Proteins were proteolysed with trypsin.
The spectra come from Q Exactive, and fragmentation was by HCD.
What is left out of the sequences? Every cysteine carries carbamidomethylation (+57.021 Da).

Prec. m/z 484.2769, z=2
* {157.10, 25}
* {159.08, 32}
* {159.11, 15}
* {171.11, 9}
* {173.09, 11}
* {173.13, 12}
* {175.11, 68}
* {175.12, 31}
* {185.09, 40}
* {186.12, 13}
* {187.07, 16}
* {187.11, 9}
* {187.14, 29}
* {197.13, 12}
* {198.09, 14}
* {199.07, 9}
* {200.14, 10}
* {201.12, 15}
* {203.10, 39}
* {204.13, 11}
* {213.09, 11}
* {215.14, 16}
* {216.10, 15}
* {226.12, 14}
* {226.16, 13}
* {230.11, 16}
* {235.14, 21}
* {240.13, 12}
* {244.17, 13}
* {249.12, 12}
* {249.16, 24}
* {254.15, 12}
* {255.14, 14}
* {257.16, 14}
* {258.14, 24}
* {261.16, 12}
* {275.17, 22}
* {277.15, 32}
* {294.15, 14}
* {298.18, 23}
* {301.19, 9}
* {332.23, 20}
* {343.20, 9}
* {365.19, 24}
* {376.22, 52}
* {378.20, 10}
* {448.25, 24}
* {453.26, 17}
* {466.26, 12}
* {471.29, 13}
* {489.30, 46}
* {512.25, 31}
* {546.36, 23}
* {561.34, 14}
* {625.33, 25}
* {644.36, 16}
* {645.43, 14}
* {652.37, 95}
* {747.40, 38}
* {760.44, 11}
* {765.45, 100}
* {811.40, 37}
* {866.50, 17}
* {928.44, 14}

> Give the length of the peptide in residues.
Length: 8 residues.

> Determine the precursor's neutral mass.
The m/z less the proton mass (1.00728), all multiplied by 2, is 966.539 Da.

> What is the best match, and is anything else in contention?
TTLYLTQK
Chance of being right: 99%

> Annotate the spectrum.
* 175.11 = a(2)
* 185.09 = b(2)-H2O
* 203.10 = b(2)
* 257.16 = y(2)-H2O
* 258.14 = y(2)-NH3
* 275.17 = y(2)
* 298.18 = b(3)-H2O
* 343.20 = internal LTQ
* 376.22 = y(3)
* 378.20 = internal TLY
* 471.29 = y(4)-H2O
* 489.30 = y(4)
* 652.37 = y(5)
* 765.45 = y(6)
* 866.50 = y(7)
Further peaks fit a co-eluting peptide: GTGELFAM(+15.99)K [z=2] - b(2) 159.08, b(3) 216.10, y(2) 294.15, y(3) 365.19, y(4) 512.25, y(5) 625.33, y(7) 811.40